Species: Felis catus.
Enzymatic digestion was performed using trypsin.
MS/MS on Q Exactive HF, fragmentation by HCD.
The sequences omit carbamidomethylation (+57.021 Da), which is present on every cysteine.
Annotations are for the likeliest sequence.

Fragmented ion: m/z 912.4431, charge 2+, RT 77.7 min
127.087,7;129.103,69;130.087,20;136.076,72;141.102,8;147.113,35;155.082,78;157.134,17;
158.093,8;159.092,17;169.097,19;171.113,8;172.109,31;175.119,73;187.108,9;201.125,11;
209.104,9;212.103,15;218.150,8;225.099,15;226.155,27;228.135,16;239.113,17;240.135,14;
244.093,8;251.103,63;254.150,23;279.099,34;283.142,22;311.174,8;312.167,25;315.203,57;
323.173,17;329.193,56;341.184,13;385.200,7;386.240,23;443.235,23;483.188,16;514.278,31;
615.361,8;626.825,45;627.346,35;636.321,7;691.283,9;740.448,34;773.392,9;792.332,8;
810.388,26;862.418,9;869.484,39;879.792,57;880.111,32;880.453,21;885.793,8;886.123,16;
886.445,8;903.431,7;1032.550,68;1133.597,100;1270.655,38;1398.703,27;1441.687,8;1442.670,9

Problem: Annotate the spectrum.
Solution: y1 at 175.119; y3 at 329.193; y4 at 443.235; y5 at 514.278; y7 at 740.448; y8 at 869.484; y9 at 1032.550; y10 at 1133.597; y11 at 1270.655; y13 at 1398.703; y14^2+ at 773.392; b2 at 279.099; b4 at 483.188; b6 at 691.283; b7 at 792.332; y1-NH3 at 158.093; y3-NH3 at 312.167; y11-H2O^2+ at 626.825; a2 at 251.103; precursor-H2O^2+ at 903.431; internal-PG-CO at 127.087; internal-PG at 155.082; internal-AH at 209.104; internal-NP at 212.103; internal-HT at 239.113; internal-ANP at 283.142; Imm-Y at 136.076

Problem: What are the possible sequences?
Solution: DYFGAHTYELLANPGR, probability 99%

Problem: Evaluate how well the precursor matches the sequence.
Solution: Error +4.3 ppm vs. calculated m/z 912.4392.